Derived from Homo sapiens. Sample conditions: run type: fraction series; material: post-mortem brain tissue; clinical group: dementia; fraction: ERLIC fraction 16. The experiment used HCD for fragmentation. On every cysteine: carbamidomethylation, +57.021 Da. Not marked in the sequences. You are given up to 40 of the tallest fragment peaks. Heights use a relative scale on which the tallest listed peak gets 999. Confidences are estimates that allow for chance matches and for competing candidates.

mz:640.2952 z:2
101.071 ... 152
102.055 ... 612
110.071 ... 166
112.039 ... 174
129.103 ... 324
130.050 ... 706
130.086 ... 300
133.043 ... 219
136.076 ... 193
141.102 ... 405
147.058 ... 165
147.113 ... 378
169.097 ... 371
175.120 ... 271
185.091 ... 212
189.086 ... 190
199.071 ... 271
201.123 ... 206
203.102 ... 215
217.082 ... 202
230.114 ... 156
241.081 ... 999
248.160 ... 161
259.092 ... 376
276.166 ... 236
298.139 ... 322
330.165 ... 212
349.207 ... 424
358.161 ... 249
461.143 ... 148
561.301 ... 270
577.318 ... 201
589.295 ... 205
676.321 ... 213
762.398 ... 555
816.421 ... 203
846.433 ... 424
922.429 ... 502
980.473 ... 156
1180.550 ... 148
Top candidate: [Acetyl]-SEVCGQDITTK
Assignment confidence: 99%
Other contenders: n/a
Calculated monoisotopic mass: 1278.5762 Da
Precursor mass error: -0.3 ppm
Matched intensity: 58%
From protein: Serine/threonine-protein phosphatase 2A 65 kDa regulatory subunit A alpha isoform (PPP2R1A, P30153)
Position in protein: 509-519
Measured neutral mass: 1278.576 Da
Order not fixed by the main ion series: G5-Q6, D7-I8
Annotated peaks: imm. Q 101.07 | a1 102.06 | y1-H2O 129.10 | b1 130.05 | y1-NH3 130.09 | imm. C(cam) 133.04 | y1 147.11 | internal-TT-H2O 185.09 | internal-TT 203.10 | b2-H2O 241.08 | y2 248.16 | b2 259.09 | a3 330.17 | y3 349.21 | b3 358.16 | internal-CGQD 461.14 | y5 577.32 | y7 762.40 | y8 922.43